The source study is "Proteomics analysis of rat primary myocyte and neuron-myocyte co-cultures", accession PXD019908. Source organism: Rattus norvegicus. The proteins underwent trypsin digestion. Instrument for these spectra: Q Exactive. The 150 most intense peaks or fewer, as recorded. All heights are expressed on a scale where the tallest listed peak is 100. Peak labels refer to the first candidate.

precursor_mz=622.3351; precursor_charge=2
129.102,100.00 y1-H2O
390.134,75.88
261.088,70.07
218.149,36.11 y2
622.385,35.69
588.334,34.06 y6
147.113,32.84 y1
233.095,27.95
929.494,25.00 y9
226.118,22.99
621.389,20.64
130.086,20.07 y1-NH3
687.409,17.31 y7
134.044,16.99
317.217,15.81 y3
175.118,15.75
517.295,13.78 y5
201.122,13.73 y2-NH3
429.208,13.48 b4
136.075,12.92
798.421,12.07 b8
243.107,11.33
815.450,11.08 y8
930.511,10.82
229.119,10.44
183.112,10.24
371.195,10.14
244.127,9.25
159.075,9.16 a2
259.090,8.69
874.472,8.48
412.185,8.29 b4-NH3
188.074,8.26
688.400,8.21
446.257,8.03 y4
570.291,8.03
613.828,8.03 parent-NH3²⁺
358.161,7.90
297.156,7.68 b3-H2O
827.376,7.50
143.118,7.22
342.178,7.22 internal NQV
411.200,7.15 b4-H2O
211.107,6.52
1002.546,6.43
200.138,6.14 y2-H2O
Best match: ADKNQVAAEVAK (99%)
Molecular formula: C52H90N16O19
Monoisotopic mass: 1242.6568 Da
Mass error: -0.9 ppm
Matched intensity: 48%
Source protein: Methionine--tRNA ligase, cytoplasmic (Mars1, D3Z941)
Location: 866-877
Measured neutral mass: 1242.656 Da